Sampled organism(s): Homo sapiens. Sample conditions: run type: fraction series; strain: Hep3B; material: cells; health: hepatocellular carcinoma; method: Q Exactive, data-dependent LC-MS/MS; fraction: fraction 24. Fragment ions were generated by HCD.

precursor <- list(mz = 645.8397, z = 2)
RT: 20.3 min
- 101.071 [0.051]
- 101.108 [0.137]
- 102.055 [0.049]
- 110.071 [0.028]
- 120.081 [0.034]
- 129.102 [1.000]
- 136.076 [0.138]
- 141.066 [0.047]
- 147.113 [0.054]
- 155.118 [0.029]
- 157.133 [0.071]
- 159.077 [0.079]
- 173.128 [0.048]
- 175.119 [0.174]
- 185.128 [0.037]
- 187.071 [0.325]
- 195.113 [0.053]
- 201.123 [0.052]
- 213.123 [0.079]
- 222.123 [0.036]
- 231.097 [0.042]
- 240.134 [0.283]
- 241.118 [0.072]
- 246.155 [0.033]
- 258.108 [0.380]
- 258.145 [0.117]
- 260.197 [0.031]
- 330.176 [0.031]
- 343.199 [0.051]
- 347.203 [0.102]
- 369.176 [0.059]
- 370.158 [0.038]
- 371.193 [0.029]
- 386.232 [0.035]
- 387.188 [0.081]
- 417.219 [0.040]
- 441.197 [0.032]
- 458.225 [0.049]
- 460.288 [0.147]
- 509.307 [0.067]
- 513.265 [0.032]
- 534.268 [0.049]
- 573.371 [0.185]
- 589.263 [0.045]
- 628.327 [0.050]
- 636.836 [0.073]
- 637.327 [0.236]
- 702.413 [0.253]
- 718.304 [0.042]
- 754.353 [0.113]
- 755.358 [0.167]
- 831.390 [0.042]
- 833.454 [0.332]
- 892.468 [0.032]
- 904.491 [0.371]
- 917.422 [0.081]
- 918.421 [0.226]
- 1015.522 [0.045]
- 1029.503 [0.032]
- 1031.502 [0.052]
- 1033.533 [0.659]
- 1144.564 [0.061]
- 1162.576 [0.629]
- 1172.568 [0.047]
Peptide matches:
1. KEEAMEILTAR: 99%
Mods: none; Elemental formula: C54H95N15O19S; Precursor mass error: -0.1 ppm; Intensity explained: 55%; Bonds covered: 10 of 10; Protein: SPATS2-like protein (SPATS2L, Q9NUQ6); Precursor neutral mass: 1289.665 Da; Order not shown by the fragments: none
Fragment ions:
  101.108 a1+
  102.055 imm E
  175.119 y1+
  240.134 b2-H2O+
  241.118 b2-NH3+
  246.155 y2+
  258.145 b2+
  330.176 y3-NH3+
  343.199 y6-NH3++
  347.203 y3+
  369.176 b3-H2O+
  370.158 b3-NH3+
  387.188 b3+
  441.197 b4-NH3+
  458.225 b4+
  460.288 y4+
  573.371 y5+
  589.263 b5+
  636.836 precursor-H2O++
  637.327 precursor-NH3++
  702.413 y6+
  718.304 b6+
  831.390 b7+
  833.454 y7+
  904.491 y8+
  1015.522 y9-H2O+
  1033.533 y9+
  1144.564 y10-H2O+
  1162.576 y10+